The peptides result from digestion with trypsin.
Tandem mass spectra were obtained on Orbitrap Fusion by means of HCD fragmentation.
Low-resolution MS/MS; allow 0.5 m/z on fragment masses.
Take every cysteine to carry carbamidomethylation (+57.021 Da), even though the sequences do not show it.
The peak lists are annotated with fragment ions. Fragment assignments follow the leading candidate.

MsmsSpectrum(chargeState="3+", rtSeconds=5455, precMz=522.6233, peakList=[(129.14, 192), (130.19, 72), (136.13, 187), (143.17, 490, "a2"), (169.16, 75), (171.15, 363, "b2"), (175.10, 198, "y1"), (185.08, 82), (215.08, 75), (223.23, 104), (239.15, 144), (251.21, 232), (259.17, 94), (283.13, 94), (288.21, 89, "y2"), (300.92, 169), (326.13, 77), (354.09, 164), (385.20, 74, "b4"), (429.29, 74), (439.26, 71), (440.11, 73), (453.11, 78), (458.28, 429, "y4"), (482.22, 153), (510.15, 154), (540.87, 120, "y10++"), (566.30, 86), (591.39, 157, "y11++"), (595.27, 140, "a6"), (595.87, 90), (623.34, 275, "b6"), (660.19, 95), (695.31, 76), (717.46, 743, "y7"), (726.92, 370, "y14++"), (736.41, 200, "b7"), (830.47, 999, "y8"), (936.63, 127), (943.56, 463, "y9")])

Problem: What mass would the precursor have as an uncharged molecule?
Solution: Result 1564.848 Da; calc: (m/z − 1.00728) × 3.

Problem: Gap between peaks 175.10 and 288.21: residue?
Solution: The observed gap, 113.11, agrees with the residue mass of leucine or isoleucine (L/I), 113.08.

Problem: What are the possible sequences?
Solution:
#1 LGVDTHLLGSDGLLR, probability 0.99

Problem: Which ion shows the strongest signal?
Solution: It is y8 at m/z 830.47: the last 8 residues (LGSDGLLR), charge 1+.